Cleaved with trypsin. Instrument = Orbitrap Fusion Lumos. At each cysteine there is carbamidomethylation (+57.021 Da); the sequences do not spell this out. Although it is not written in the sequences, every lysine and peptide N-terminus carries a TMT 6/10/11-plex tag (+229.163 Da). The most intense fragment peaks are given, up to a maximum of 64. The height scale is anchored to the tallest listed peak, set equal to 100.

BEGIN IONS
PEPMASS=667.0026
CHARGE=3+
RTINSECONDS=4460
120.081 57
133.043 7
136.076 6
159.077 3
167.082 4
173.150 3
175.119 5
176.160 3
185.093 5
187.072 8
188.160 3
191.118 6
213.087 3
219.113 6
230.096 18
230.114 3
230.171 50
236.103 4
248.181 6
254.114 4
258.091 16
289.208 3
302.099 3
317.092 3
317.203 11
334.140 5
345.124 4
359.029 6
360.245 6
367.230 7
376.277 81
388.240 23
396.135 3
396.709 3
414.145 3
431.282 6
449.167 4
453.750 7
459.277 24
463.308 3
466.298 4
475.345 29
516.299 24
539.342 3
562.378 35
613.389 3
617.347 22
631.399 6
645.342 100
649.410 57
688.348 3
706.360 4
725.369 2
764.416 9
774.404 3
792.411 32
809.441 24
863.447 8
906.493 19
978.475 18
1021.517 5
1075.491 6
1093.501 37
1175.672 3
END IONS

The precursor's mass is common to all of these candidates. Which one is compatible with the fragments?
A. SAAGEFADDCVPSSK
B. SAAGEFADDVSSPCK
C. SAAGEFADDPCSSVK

C fits best. For the b and y ions, the match counts are 14 for A, 13 for B and 17 for C.

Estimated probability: 99%
Identified fragments: 120.08 is imm F, 133.04 is imm C(cam), 159.08 is int(GE-CO), 185.09 is int(DP-CO), 187.07 is int(GE), 191.12 is int(FA-CO), 213.09 is int(DP), 219.11 is int(FA), 230.10 is int(PC-CO), 230.17 is cleaved tag, 258.09 is int(PC), 289.21 is a(1), 302.10 is int(ADD), 317.20 is b(1), 334.14 is int(GEF), 345.12 is int(PCS), 360.25 is a(2), 376.28 is y(1), 388.24 is b(2), 396.71 is y(5)-NH3(2+), 431.28 is a(3), 449.17 is int(FADD), 453.75 is y(6)(2+), 459.28 is b(3), 475.35 is y(2), 516.30 is b(4), 562.38 is y(3), 617.35 is a(5), 631.40 is y(4)-H2O, 645.34 is b(5), 649.41 is y(4), 764.42 is a(6), 774.40 is b(6)-H2O, 792.41 is b(6), 809.44 is y(5), 863.45 is b(7), 906.49 is y(6), 978.48 is b(8), 1021.52 is y(7), 1075.49 is b(9)-H2O, 1093.50 is b(9)